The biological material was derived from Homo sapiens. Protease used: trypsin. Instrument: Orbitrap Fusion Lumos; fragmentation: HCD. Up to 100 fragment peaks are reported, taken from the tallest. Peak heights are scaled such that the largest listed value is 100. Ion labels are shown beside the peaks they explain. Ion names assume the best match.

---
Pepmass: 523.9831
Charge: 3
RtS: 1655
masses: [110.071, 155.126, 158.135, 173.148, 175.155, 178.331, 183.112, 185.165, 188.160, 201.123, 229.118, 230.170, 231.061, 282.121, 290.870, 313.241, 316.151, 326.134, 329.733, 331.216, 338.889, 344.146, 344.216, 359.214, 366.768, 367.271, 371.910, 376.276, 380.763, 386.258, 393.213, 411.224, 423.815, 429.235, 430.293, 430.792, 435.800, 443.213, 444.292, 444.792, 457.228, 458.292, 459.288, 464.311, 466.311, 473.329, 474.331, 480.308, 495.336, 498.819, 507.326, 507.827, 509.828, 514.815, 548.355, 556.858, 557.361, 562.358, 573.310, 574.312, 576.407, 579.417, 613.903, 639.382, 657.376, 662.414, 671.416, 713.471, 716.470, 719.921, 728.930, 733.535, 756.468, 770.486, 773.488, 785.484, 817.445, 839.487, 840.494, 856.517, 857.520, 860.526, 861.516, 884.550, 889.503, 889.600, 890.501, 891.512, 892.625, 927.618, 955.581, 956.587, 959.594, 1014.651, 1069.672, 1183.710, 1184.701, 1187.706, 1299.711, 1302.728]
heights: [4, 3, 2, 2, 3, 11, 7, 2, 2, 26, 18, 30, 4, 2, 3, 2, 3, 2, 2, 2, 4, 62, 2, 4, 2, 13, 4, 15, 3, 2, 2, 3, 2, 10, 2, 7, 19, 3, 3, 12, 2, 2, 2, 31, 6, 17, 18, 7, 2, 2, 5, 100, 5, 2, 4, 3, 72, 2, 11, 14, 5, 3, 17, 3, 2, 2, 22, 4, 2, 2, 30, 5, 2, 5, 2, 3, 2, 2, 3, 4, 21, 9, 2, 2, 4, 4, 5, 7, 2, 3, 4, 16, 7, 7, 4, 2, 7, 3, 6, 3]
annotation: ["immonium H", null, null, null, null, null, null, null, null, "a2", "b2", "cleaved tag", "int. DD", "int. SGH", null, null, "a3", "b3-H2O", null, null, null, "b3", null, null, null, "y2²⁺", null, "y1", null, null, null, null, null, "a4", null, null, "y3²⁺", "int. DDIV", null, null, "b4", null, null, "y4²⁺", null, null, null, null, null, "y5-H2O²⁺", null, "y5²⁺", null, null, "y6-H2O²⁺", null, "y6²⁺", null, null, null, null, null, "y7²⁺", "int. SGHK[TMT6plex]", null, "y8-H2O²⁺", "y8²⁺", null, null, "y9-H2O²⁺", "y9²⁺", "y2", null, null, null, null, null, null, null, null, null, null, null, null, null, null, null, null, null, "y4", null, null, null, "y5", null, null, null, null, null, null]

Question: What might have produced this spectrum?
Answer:
* IDDIVSGHK[TMT6plex]K[TMT6plex] - 0.99

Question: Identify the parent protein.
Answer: T-complex protein 1 subunit gamma (CCT3, P49368), residues 519 to 528.

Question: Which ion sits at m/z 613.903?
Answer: m/z 613.903 is due to y7²⁺, that is, the last 7 residues (IVSGHKK), charge 2+.

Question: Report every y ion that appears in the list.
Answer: y1, y2, y3, y4, y5, y6, y7, y8 and y9.

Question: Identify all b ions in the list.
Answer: b2, b3 and b4.